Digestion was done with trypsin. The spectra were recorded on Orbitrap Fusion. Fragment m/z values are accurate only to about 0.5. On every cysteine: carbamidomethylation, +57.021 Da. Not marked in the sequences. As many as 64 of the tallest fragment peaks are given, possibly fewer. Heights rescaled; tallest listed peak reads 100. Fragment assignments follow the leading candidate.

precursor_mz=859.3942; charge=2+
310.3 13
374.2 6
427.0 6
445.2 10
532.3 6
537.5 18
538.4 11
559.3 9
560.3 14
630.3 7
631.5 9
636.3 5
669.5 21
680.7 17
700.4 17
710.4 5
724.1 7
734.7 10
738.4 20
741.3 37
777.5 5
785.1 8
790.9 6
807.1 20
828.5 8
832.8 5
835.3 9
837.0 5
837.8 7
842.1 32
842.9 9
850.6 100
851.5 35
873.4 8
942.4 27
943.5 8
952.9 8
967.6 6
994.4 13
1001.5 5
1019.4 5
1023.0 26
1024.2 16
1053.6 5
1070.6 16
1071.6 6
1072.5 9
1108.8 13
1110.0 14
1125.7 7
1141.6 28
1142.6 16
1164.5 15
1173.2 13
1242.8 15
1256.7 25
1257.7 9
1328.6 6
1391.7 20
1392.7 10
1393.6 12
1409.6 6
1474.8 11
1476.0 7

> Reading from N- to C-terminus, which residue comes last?
Lysine, i.e. K.

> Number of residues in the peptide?
14 residues.

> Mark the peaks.
310.3 is y2, 374.2 is b3-NH3, 445.2 is b4-NH3, 537.5 is y4, 559.3 is b5-H2O, 560.3 is b5-NH3, 630.3 is b6-H2O, 700.4 is y5, 828.5 is y6, 850.6 is precursor-H2O^2, 873.4 is b8-NH3, 942.4 is y7, 943.5 is y7+i, 1001.5 is b9-NH3, 1053.6 is y8-NH3, 1070.6 is y8, 1071.6 is y8+i, 1141.6 is y9, 1142.6 is y9+i, 1164.5 is b10-NH3, 1256.7 is y10, 1257.7 is y10+i, 1391.7 is b12-NH3, 1392.7 is b12-NH3+i, 1474.8 is y12, 1476.0 is y12+i

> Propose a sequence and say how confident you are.
QDFADAQNQYNIYK
Probability: 0.99
Other possibilities: none

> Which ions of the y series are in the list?
y2, y4, y5, y6, y7, y8, y9, y10 and y12.

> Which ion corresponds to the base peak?
The ion observed at m/z 850.6 is precursor-H2O^2. It represents the whole peptide after loss of water.